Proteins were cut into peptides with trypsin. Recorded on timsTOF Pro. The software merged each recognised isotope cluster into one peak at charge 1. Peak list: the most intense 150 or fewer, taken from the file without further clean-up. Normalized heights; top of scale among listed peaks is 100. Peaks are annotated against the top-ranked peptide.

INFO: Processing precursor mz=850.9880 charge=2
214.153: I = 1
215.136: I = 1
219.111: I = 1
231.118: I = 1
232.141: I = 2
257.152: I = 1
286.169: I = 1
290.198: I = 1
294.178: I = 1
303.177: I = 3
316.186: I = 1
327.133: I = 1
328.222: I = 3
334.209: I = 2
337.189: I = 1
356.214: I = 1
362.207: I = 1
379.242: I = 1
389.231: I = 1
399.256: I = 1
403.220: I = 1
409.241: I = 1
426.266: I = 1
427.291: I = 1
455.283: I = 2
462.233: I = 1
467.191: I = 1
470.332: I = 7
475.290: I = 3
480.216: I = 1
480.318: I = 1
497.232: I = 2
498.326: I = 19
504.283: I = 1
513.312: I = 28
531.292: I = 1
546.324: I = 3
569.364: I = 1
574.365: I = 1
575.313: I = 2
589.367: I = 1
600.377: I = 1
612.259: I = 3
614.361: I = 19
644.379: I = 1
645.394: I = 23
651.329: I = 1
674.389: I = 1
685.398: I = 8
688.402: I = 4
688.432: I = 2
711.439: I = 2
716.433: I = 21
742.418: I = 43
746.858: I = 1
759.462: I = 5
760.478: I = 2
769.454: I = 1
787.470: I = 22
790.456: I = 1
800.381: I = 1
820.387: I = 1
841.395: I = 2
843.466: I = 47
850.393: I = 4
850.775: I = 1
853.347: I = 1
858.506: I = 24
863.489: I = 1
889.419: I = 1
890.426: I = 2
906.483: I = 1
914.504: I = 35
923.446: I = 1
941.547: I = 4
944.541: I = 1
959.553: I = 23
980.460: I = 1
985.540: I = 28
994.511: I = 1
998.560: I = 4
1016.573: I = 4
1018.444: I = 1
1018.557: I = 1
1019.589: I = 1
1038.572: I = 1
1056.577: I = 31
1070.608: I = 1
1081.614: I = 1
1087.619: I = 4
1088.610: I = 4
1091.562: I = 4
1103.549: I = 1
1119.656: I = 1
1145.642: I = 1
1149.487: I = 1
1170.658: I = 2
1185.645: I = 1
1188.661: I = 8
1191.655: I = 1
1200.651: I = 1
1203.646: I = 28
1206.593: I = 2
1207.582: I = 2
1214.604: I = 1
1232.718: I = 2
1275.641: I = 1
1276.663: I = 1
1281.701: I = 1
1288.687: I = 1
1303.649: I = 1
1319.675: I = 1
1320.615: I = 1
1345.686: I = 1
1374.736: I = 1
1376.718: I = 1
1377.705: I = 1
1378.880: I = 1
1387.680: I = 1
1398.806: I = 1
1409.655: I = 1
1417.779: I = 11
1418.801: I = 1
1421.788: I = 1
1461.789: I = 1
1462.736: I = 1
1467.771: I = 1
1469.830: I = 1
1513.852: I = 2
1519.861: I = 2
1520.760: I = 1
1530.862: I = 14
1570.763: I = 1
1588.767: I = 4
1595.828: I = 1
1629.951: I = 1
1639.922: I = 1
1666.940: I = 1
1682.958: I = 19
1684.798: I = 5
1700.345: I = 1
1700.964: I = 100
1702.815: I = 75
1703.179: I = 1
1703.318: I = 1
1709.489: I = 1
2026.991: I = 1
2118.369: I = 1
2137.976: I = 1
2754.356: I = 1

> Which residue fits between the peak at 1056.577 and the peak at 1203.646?
Gap 147.069: phenylalanine (F), residue mass 147.068.

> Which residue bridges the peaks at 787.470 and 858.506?
Gap 71.036: alanine (A), residue mass 71.037.

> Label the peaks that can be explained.
232.141: y2+ +GR
303.177: y3+ +A
513.312: y5+ +PI
614.361: y6+ +T
685.398: y7+ +A
742.418: y8+ +G
843.466: y9+ +T
914.504: y10+ +A
985.540: y11+ +A
1056.577: y12+ +A
1203.646: y13+ +F
1417.779: y14+ +K[+86.0368]
1530.862: y15+ +L
498.326: b4+
645.394: b5+ +F
716.433: b6+ +A
787.470: b7+ +A
858.506: b8+ +A
959.553: b9+ +T
1016.573: b10+ +G
1087.619: b11+ +A
1188.661: b12+ +T
1398.806: b14+ +PI
1469.830: b15+ +A
1038.572: y12-H2O+
1185.645: y13-H2O+
480.318: b4-H2O+
769.454: b7-H2O+
941.547: b9-H2O+
998.560: b10-H2O+
1170.658: b12-H2O+
470.332: a4+
1700.964: p+
219.111: int(FA)
328.222: int(LK[+86.0368])
362.207: int(K[+86.0368]F)
427.291: int(VLK[+86.0368])
475.290: int(LK[+86.0368]F)
504.283: int(K[+86.0368]FAA)
546.324: int(LK[+86.0368]FA)

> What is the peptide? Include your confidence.
AVLK[+86.0368]FAAATGATPIAGR - probable

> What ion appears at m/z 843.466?
m/z 843.466: y9+, the last 9 residues (TGATPIAGR), charge 1+.

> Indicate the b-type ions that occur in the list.
b4, b5, b6, b7, b8, b9, b10, b11, b12, b14 and b15.